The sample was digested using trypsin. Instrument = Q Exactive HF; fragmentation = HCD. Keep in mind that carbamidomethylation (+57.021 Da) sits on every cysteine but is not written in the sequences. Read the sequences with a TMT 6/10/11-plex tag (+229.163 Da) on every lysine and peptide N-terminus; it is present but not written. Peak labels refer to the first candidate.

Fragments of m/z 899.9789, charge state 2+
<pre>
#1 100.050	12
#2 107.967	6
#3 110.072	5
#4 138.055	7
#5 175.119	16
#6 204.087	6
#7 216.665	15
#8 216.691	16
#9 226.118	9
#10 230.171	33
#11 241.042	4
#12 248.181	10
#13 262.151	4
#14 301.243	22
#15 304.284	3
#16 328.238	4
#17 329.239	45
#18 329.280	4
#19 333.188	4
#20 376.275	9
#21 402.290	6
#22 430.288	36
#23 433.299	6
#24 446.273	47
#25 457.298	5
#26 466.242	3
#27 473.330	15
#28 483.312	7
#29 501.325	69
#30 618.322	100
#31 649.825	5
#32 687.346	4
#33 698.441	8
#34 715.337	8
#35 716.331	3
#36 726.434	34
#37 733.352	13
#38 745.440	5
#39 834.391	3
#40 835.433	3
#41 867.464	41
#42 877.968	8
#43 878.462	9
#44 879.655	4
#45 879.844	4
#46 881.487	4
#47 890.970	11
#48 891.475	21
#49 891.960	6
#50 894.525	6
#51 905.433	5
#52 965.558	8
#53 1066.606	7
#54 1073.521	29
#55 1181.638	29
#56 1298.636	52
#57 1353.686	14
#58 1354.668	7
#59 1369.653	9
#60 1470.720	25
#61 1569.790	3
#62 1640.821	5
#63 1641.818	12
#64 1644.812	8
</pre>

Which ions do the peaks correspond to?
618.322,y6
501.325,b3
1298.636,y13
446.273,y4
329.239,b1
430.288,b2
726.434,b5
230.171,tag ion
1073.521,y11
1181.638,b10
1470.720,y15
301.243,a1
891.475,p-NH3 2+
175.119,y1
473.330,a3
1353.686,b12
733.352,y7
890.970,p-H2O 2+
226.118,internal PQ
698.441,a5
965.558,b8
715.337,y7-H2O
483.312,b3-H2O
1066.606,b9
402.290,a2
894.525,b7
905.433,y9
649.825,y13 2+
333.188,y3
262.151,y2
834.391,y8

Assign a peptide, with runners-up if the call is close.
VTAPQPAATN[Deamidated]GDLASR (confident, 99%)